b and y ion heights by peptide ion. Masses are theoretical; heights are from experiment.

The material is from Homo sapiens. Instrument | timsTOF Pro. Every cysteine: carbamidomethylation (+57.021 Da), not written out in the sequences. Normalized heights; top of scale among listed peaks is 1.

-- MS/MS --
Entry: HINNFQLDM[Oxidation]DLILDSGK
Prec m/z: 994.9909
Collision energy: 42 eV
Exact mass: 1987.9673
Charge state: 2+
Peak m/z  Relative  Annotation
204.1343  0.50  y2
251.1503  0.51  b2
291.1663  0.57  y3
365.1932  0.77  b3
406.1932  1.00  y4
519.2773  0.23  y5
626.3045  0.63  b5
632.3614  0.42  y6
745.4454  0.48  y7
754.3631  0.27  b6
860.4724  0.59  y8
867.4471  0.48  b7
982.4741  0.47  b8
1122.5347  0.46  y10
1235.6188  0.48  y11

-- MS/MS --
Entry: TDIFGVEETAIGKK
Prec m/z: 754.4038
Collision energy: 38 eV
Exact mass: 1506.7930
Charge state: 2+
Peak m/z  Relative  Annotation
217.0819  0.56  b2
275.2078  0.71  y2
330.1660  0.94  b3
332.2292  0.59  y3
445.3133  0.24  y4
477.2344  0.79  b4
516.3504  0.45  y5
534.2559  0.27  b5
617.3981  0.25  y6
633.3243  0.25  b6
746.4407  0.54  y7
762.3668  0.36  b7
875.4833  0.97  y8
974.5517  0.88  y9
992.4571  0.37  b9
1031.5731  1.00  y10
1063.4943  0.38  b10
1178.6416  0.27  y11

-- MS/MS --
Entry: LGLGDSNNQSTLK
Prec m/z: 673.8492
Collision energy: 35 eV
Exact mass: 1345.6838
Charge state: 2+
Peak m/z  Relative  Annotation
260.1969  1.00  y2
448.2766  0.69  y4
456.2453  0.61  b5
576.3351  0.63  y5
690.3781  0.56  y6
804.4210  0.57  y7
891.4531  0.30  y8
1006.4800  0.30  y9
1063.5015  0.32  y10
1233.6069  0.46  y12

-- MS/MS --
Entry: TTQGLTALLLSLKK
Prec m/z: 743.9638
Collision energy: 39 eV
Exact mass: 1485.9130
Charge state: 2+
Peak m/z  Relative  Annotation
275.2078  0.50  y2
331.1612  0.28  b3
388.1827  0.40  b4
388.2918  0.39  y3
475.3239  1.00  y4
501.2668  0.22  b5
588.4079  0.56  y5
602.3144  0.13  b6
701.4920  0.86  y6
786.4356  0.45  b8
814.5760  0.88  y7
885.6132  0.36  y8
986.6608  0.70  y9
1012.6037  0.19  b10
1099.6357  0.17  b11
1099.7449  0.14  y10
1156.7664  0.24  y11
1284.8250  0.38  y12

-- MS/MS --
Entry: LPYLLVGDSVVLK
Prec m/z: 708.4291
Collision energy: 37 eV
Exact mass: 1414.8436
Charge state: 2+
Peak m/z  Relative  Annotation
211.1441  0.10  b2
260.1969  0.16  y2
359.2653  0.23  y3
374.2074  1.00  b3
458.3337  0.19  y4
487.2915  0.46  b4
545.3657  0.17  y5
600.3755  0.20  b5
660.3926  0.14  y6
699.4440  0.10  b6
717.4141  0.35  y7
756.4655  0.02  b7
816.4825  0.13  y8
871.4924  0.04  b8
929.5666  0.28  y9
958.5244  0.09  b9
1042.6506  0.14  y10
1057.5928  0.06  b10
1156.6613  0.04  b11
1205.7140  0.06  y11
1302.7667  0.10  y12

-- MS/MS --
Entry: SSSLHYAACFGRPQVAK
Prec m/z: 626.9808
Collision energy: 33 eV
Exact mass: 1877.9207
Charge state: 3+
Peak m/z  Relative  Annotation
317.2183  0.54  y3
451.7640  0.35  y8²⁺
489.2109  0.39  b9²⁺
512.2463  0.43  b5
531.7793  0.67  y9²⁺
542.3297  1.00  y5
602.8164  0.31  y11²⁺
669.3064  0.26  b12²⁺
675.3097  0.75  b6
684.3481  0.55  y12²⁺
698.4308  0.25  y6
746.3468  0.37  b7
752.8775  0.59  y13²⁺
755.4523  0.58  y7
781.8621  0.88  b14²⁺
809.4196  0.29  y14²⁺
817.3839  0.34  b8
831.3963  0.62  b15²⁺
866.9149  0.48  b16²⁺
896.4516  0.39  y16²⁺
902.5207  0.33  y8
977.4146  0.34  b9
1062.5513  0.20  y9
1133.5884  0.40  y10
1204.6255  0.29  y11

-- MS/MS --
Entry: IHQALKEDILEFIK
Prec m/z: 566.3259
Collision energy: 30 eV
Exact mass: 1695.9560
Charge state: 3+
Peak m/z  Relative  Annotation
251.1503  0.50  b2
260.1969  0.54  y2
379.2088  0.76  b3
407.2653  0.18  y3
410.7374  0.38  b7²⁺
439.2551  0.15  y7²⁺
450.2459  0.77  b4
468.2509  0.67  b8²⁺
524.7929  0.42  b9²⁺
536.3079  0.79  y4
563.3300  0.46  b5
567.8239  0.48  y9²⁺
581.3350  0.52  b10²⁺
624.3659  0.57  y10²⁺
645.8563  0.19  b11²⁺
649.3920  1.00  y5
659.8845  0.37  y11²⁺
719.3904  0.28  b12²⁺
723.9138  0.55  y12²⁺
762.4760  0.61  y6
792.4432  0.17  y13²⁺
820.4676  0.51  b7
877.5029  0.77  y7
935.4945  0.15  b8
1006.5455  0.26  y8
1048.5786  0.38  b9
1134.6405  0.34  y9
1161.6626  0.08  b10
1247.7246  0.07  y10
1290.7052  0.21  b11

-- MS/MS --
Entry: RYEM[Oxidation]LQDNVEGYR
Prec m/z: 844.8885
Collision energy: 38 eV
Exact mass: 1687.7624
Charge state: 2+
Peak m/z  Relative  Annotation
395.2037  0.81  y3
449.2143  0.67  b3
596.2497  0.80  b4
623.3148  0.22  y5
737.3577  0.74  y6
837.3923  1.00  b6
852.3846  0.17  y7
952.4193  0.45  b7
1093.5272  0.62  y9
1294.5732  0.77  b10

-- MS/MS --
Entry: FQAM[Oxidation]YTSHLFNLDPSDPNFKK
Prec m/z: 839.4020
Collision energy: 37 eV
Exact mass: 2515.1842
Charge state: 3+
Peak m/z  Relative  Annotation
275.2078  0.81  y2
276.1343  0.62  b2
347.1714  0.77  b3
466.7455  0.20  y8²⁺
494.2068  0.82  b4
548.2501  0.91  b9²⁺
621.7842  0.66  b10²⁺
633.3719  0.69  y5
637.8224  0.24  y11²⁺
657.2701  0.62  b5
678.8057  0.71  b11²⁺
748.3988  0.35  y6
758.3178  0.45  b6
767.8986  0.58  y13²⁺
792.8612  0.33  b13²⁺
835.4308  0.53  y7
836.4281  0.85  y14²⁺
841.3876  0.78  b14²⁺
879.9441  0.66  y15²⁺
930.4680  0.58  y16²⁺
932.4836  1.00  y8
1011.9996  0.79  y17²⁺
1047.5105  0.42  y9
1085.5173  0.53  y18²⁺
1095.4928  0.56  b9
1121.0359  0.67  y19²⁺
1121.4991  0.73  b19²⁺
1242.5612  0.30  b10
1274.6376  0.56  y11
1421.7059  0.22  y12

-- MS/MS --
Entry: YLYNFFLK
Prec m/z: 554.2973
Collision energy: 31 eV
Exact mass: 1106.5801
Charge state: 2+
Peak m/z  Relative  Annotation
407.2653  0.74  y3
440.2180  0.37  b3
554.3337  0.42  y4
668.3766  0.45  y5
701.3293  0.50  b5
831.4399  1.00  y6
944.5240  0.23  y7

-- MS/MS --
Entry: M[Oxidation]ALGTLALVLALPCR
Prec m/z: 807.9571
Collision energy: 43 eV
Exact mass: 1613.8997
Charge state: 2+
Peak m/z  Relative  Annotation
219.0798  0.23  b2
332.1638  0.51  b3
335.1496  0.10  y2
389.1853  0.26  b4
432.2024  0.84  y3
490.2330  0.38  b5
545.2864  1.00  y4
603.3171  0.20  b6
616.3235  0.74  y5
674.3542  0.32  b7
729.4076  0.71  y6
787.4382  0.20  b8
828.4760  0.56  y7
886.5067  0.24  b9
941.5601  0.42  y8
999.5907  0.30  b10
1012.5972  0.32  y9
1125.6813  0.29  y10
1226.7289  0.03  y11
1283.7504  0.18  y12
1396.8345  0.09  y13

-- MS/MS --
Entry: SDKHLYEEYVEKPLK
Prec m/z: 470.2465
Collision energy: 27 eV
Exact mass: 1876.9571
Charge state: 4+
Peak m/z  Relative  Annotation
260.1969  0.54  y2
357.2496  1.00  y3
372.6874  0.39  b6²⁺
437.2087  0.54  b7²⁺
438.7631  0.33  y7²⁺
468.2201  0.27  b4
485.3446  0.27  y4
503.2844  0.26  y8²⁺
581.3042  0.23  b5
583.2617  0.18  b9²⁺
614.3872  0.34  y5
697.3171  0.12  b11²⁺
713.4556  0.33  y6
744.3675  0.12  b6
761.3646  0.17  b12²⁺
774.4089  0.05  y12²⁺
873.4101  0.24  b7
876.5189  0.05  y7
1002.4527  0.20  b8
1134.6041  0.06  y9
1165.5160  0.31  b9

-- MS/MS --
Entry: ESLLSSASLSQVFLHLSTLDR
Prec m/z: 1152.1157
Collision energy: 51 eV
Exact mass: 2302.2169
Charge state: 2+
Peak m/z  Relative  Annotation
443.2500  0.88  b4
504.2776  0.59  y4
530.2820  0.80  b5
591.3097  0.92  y5
688.3512  0.46  b7
704.3937  0.62  y6
841.4526  0.15  y7
954.5367  1.00  y8
1101.6051  0.30  y9
1328.7321  0.49  y11

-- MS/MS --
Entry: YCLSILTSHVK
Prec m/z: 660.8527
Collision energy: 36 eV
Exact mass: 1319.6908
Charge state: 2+
Peak m/z  Relative  Annotation
246.1812  0.16  y2
324.1013  0.66  b2
383.2401  0.16  y3
437.1853  0.15  b3
470.2722  0.49  y4
524.2173  0.28  b4
571.3198  0.54  y5
684.4039  1.00  y6
750.3855  0.08  b6
797.4880  0.21  y7
884.5200  0.67  y8
997.6041  1.00  y9
1157.6348  0.13  y10